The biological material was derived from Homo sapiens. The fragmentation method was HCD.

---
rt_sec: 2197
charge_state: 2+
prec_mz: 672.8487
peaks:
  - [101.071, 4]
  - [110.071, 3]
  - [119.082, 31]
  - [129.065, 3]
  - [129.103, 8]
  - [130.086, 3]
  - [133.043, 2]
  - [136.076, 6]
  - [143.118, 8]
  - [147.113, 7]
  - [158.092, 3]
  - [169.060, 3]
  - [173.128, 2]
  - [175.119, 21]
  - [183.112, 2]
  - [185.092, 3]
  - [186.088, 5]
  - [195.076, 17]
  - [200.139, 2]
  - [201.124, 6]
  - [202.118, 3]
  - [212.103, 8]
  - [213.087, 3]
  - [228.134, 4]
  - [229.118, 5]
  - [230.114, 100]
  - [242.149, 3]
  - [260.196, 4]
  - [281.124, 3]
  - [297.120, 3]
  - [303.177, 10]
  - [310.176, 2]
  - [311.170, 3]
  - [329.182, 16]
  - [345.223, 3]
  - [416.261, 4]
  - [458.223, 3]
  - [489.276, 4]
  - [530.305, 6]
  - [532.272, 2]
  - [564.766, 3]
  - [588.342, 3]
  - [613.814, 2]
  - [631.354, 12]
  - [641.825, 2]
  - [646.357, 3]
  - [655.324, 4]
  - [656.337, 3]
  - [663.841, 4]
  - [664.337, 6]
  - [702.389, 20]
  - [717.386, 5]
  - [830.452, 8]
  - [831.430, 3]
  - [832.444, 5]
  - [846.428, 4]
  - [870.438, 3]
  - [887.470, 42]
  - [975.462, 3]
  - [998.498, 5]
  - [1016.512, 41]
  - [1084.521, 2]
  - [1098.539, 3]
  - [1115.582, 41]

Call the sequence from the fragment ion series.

A precursor at m/z 672.8487 with charge 2+ means a neutral mass of 1343.683 Da.

Reading from the C-terminal end, the y series starts at water plus a proton (19.018):
y1 175.119: +156.101 = R
y2 303.177: +128.058 = Q
y3 416.261: +113.084 = L/I
y4 530.305: +114.044 = N
y5 631.354: +101.049 = T
y6 702.389: +71.035 = A
y7 830.452: +128.063 = Q
y8 887.470: +57.018 = G
y9 1016.512: +129.042 = E
y10 1115.582: +99.070 = V
MH+ minus the last y ion: 229.11 = a gap that fits Q + T (order open)

Beginning at a proton (1.007), read the b ions from the N-terminus:
b2 230.114: +229.107 = a gap that fits Q + T (order open)
b3 329.182: +99.068 = V
b4 458.223: +129.041 = E

So far the sequence reads [gap 229.107]VEGQATNLQR, with masses in place of the unread parts. Read L as L or I.

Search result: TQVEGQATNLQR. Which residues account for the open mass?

229.107 Da is TQ, whose residues add up to 229.106.
Its calculated mass is 1343.679 Da, and the precursor gives 1343.683.

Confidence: 99%
Ion assignments:
101.071  immonium Q
158.092  y1-NH3+
175.119  y1+
186.088  internal GQ
200.139  internal QV-CO
201.124  internal VE-CO
202.118  a2+
212.103  b2-H2O+
213.087  b2-NH3+
228.134  internal QV
229.118  internal VE
230.114  b2+
242.149  internal LQ
303.177  y2+
311.170  b3-H2O+
329.182  b3+
416.261  y3+
458.223  b4+
530.305  y4+
613.814  y11-NH3++
631.354  y5+
663.841  precursor-H2O++
664.337  precursor-NH3++
702.389  y6+
830.452  y7+
870.438  y8-NH3+
887.470  y8+
998.498  y9-H2O+
1016.512  y9+
1115.582  y10+